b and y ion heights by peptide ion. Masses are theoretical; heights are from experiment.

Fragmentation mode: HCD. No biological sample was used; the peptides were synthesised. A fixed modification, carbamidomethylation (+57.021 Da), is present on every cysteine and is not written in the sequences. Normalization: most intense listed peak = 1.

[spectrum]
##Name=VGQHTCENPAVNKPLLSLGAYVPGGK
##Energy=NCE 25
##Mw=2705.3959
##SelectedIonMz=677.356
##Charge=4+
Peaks
147.113 0.01 "y1+"
157.097 0.01 "b2+"
179.608 0.01 "y4++"
204.134 0.02 "y2+"
229.142 0.01 "y5++"
261.156 0.03 "y3+"
285.156 0.01 "b3+"
310.674 0.08 "y6++"
342.150 0.01 "b6++"
346.192 0.04 "y7++"
358.208 1.00 "y4+"
374.703 0.06 "y8++"
406.671 0.03 "b7++"
422.215 0.02 "b4+"
431.245 0.11 "y9++"
457.277 0.25 "y5+"
463.693 0.44 "b8++"
474.761 0.03 "y10++"
511.581 0.01 "b14+++"
512.219 0.22 "b9++"
523.262 0.03 "b5+"
531.303 0.01 "y11++"
547.738 0.30 "b10++"
586.970 0.03 "b16+++"
594.349 0.27 "y18+++"
597.272 0.07 "b11++"
615.981 0.05 "b17+++"
620.340 0.39 "y6+"
632.363 0.01 "y19+++"
636.372 0.03 "y13++"
653.675 0.01 "b18+++"
654.294 0.02 "b12++"
672.683 0.04 "b19+++"
683.293 0.02 "b6+"
691.377 0.21 "y7+"
696.362 0.01 "b20+++"
700.419 0.02 "y14++"
718.341 0.01 "b13++"
748.399 0.86 "y8+"
757.440 0.11 "y15++"
766.867 0.01 "b14++"
806.975 0.28 "y16++"
812.336 0.07 "b7+"
823.409 0.05 "b15++"
842.493 0.08 "y17++"
861.483 0.07 "y9+"
869.783 0.01 "y25+++"
879.951 0.07 "b16++"
891.020 0.21 "y18++"
923.467 0.20 "b17++"
926.378 0.31 "b8+"
948.041 0.01 "y19++"
948.515 0.09 "y10+"
980.009 0.03 "b18++"
1008.520 0.05 "b19++"
1044.039 0.05 "b20++"
1061.599 0.01 "y11+"
1094.468 0.04 "b10+"
1125.570 0.02 "b21++"
1193.537 0.06 "b11+"
1271.736 0.05 "y13+"
1307.580 0.02 "b12+"

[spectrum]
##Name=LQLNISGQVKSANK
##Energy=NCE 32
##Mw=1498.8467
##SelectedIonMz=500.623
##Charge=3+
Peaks
147.113 0.17 "y1+"
242.150 1.00 "b2+"
261.156 0.14 "y2+"
274.164 0.01 "y5++"
323.698 0.02 "y6++"
332.193 0.06 "y3+"
355.234 0.06 "b3+"
387.727 0.01 "y7++"
416.238 0.13 "y8++"
419.225 0.32 "y4+"
459.754 0.60 "y9++"
469.277 0.05 "b4+"
516.296 0.39 "y10++"
547.320 0.27 "y5+"
573.317 0.46 "y11++"
582.361 0.02 "b5+"
629.859 0.75 "y12++"
646.388 0.20 "y6+"
677.378 0.04 "b13++"
693.889 0.07 "y13++"
774.447 0.05 "y7+"
831.468 0.39 "y8+"
918.500 0.99 "y9+"
1031.584 0.20 "y10+"
1145.627 0.06 "y11+"

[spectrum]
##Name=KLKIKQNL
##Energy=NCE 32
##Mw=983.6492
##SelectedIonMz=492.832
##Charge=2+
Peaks
132.102 0.07 "y1+"
242.186 0.39 "b2+"
246.145 0.16 "y2+"
370.281 0.20 "b3+"
372.242 0.07 "y6++"
374.203 0.12 "y3+"
427.285 0.18 "b7++"
428.784 0.06 "y7++"
483.365 0.24 "b4+"
502.298 0.48 "y4+"
611.460 0.12 "b5+"
615.382 0.35 "y5+"
739.519 0.14 "b6+"
743.477 1.00 "y6+"
853.562 0.04 "b7+"
856.561 0.48 "y7+"

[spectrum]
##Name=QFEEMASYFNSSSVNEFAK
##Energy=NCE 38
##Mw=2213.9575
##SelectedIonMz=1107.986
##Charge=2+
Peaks
147.113 0.36 "y1+"
218.150 0.44 "y2+"
276.134 0.52 "b2+"
365.218 0.68 "y3+"
405.177 0.61 "b3+"
494.261 0.44 "y4+"
534.219 0.31 "b4+"
608.304 1.00 "y5+"
665.260 0.06 "b5+"
707.372 0.33 "y6+"
794.404 0.38 "y7+"
881.436 0.43 "y8+"
968.468 0.48 "y9+"
1082.511 0.33 "y10+"
1229.580 0.41 "y11+"
1392.643 0.16 "y12+"
1479.675 0.07 "y13+"
1550.712 0.07 "y14+"

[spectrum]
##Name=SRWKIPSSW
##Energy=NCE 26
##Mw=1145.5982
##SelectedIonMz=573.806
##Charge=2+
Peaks
205.097 0.20 "y1+"
244.140 0.04 "b2+"
292.129 0.24 "y2+"
379.161 0.04 "y3+"
384.729 0.07 "b6++"
428.245 0.12 "b7++"
430.220 0.01 "b3+"
471.761 0.36 "b8++"
476.214 0.94 "y4+"
530.290 0.01 "y8++"
558.315 0.18 "b4+"
589.298 0.11 "y5+"
671.399 1.00 "b5+"
768.452 0.03 "b6+"
855.484 0.09 "b7+"
903.472 0.05 "y7+"
942.516 0.09 "b8+"

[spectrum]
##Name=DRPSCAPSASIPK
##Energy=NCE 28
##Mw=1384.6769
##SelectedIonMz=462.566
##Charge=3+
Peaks
147.113 0.15 "y1+"
244.166 0.38 "y2+"
272.135 0.09 "b2+"
308.629 0.16 "b5++"
344.148 0.23 "b6++"
350.205 0.71 "y7++"
357.250 0.02 "y3+"
385.724 0.01 "y8++"
392.674 0.04 "b7++"
444.282 0.04 "y4+"
515.319 0.11 "y5+"
557.782 0.02 "y11++"
602.351 0.27 "y6+"
616.251 0.37 "b5+"
687.288 0.46 "b6+"
699.404 1.00 "y7+"
770.441 0.06 "y8+"
871.373 0.02 "b8+"